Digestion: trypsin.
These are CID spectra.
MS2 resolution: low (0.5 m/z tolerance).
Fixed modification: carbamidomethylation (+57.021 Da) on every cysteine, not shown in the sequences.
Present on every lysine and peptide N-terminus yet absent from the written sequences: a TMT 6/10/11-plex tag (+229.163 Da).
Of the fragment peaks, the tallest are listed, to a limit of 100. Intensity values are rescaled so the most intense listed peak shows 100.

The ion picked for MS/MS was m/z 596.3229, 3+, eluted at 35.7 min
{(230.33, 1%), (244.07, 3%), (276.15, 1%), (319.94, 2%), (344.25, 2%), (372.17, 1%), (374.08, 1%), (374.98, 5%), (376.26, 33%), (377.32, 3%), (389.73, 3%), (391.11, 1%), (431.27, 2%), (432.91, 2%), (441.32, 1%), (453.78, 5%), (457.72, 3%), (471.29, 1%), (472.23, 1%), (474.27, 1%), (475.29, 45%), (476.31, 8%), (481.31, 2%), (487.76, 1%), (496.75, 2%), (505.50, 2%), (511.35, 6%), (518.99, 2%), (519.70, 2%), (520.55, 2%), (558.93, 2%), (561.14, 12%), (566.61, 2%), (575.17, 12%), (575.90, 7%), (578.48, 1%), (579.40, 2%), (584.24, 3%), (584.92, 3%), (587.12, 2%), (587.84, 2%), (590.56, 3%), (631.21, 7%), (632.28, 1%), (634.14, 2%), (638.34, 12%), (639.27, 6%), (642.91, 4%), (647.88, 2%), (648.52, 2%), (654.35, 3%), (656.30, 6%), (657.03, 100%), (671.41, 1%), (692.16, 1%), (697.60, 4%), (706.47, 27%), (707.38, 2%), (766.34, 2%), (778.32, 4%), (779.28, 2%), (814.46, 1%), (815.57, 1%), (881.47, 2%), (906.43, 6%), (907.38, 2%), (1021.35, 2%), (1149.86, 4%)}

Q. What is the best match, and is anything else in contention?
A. QLCFQDQYVK
Confidence: high

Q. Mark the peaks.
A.
376.26  y1
377.32  y1 isotope
453.78  b5^2
475.29  y2
476.31  y2 isotope
511.35  b6^2
575.17  b7^2
631.21  b3
632.28  b3 isotope
638.34  y3
639.27  y3 isotope
657.03  b8^2
706.47  b9^2 or y9-18^2
778.32  b4
779.28  b4 isotope
881.47  y5
906.43  b5
907.38  b5 isotope

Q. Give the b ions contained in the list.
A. b3, b4, b5, b6, b7 and b8.

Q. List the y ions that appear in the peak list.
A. y1, y2, y3 and y5.